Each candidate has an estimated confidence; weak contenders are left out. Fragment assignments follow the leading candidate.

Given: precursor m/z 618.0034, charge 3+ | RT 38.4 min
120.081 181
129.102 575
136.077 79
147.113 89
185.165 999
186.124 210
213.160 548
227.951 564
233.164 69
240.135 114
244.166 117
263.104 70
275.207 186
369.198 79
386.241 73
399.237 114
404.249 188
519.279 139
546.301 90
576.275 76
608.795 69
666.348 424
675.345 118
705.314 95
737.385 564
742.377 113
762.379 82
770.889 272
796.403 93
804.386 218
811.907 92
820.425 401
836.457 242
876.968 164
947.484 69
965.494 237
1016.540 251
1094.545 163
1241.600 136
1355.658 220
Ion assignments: 120.081 (immonium F), 129.102 (y(1)-H2O), 147.113 (y(1)), 185.165 (a(2)), 186.124 (internal GK), 213.160 (b(2)), 263.104 (internal FD), 275.207 (y(2)), 369.198 (y(6)++), 386.241 (y(3)-H2O), 399.237 (internal VGKN), 404.249 (y(3)), 519.279 (y(4)), 666.348 (y(5)), 737.385 (y(6)), 742.377 (y(12)++), 762.379 (y(13)-NH3++), 770.889 (y(13)++), 811.907 (y(14)-NH3++), 820.425 (y(14)++), 836.457 (y(7)), 876.968 (y(15)++), 947.484 (y(8)-H2O), 965.494 (y(8)), 1016.540 (b(9)), 1094.545 (y(9)), 1241.600 (y(10)), 1355.658 (y(11))
Assignment: VLVGKNFEEVAFDEKK
Posterior probability: 99%
Calculated mass: 1850.9778 Da; Share of listed intensity explained: 80%; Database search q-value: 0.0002; Protein: Protein disulfide-isomerase (P4HB, G5BJ77); Residues: 373-388

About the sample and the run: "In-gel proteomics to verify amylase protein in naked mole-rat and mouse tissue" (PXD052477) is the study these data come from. Species listed for the study: Mus musculus and Heterocephalus glaber. Sample details: extract: in-gel tryptic digest. The proteins were cleaved with trypsin. Fragmentation was carried out by HCD, with Orbitrap Exploris 480 as the instrument.